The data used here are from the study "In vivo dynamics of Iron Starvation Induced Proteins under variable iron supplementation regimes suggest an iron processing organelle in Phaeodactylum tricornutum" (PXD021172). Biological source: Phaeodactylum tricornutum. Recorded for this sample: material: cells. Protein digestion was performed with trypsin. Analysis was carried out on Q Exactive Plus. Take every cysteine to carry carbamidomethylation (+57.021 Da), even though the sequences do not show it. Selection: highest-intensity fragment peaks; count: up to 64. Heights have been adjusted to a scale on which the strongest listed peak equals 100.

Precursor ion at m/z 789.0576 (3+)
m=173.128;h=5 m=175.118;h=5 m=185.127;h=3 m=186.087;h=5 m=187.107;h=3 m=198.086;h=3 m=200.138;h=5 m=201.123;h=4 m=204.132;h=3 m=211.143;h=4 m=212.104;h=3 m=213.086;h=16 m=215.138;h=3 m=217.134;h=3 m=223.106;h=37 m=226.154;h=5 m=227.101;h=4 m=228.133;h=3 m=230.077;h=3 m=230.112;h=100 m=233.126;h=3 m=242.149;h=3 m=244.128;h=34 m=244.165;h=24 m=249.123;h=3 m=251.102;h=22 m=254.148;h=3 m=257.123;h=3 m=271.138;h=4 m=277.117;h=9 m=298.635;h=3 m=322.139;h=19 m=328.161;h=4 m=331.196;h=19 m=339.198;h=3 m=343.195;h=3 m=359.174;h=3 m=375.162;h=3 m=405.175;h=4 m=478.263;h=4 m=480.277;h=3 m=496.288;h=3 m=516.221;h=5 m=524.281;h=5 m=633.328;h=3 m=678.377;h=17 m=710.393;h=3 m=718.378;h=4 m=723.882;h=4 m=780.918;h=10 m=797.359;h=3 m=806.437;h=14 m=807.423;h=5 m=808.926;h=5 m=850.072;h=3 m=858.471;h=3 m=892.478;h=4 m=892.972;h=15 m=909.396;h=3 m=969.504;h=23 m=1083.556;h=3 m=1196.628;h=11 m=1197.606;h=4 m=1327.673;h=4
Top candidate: SYAAAGQFELMNLYQSLFSPK
P(correct): 99%
Modifications: none
Precursor mass error: +2.1 ppm
Share of listed intensity explained: 40%
Cleavages seen: 10 of 20
Protein match: Aspartate/glutamate/uridylate kinase domain-containing protein (PTTT1_LOCUS31644, A0A8J9S9K7)
Position in protein: 1-21
Protein's organism: Phaeodactylum tricornutum
Measured neutral mass: 2364.151 Da
Residues whose order the peaks leave open: S1-Y2, A4-L10, N12-L13, S16-L17, P20-K21
Ions assigned: [(223.11, "a2"), (244.17, "y2"), (969.50, "y8"), (251.10, "b2"), (322.14, "b3"), (331.20, "y3"), (678.38, "y6"), (806.44, "y7"), (1196.63, "y10"), (226.15, "y2-18"), (478.26, "y4"), (271.14, "int. AAAG"), (1327.67, "y11"), (405.18, "int. QFE"), (328.16, "int. AAGQ"), (375.16, "b4-18"), (359.17, "int. LMN"), (257.12, "int. AGQ")]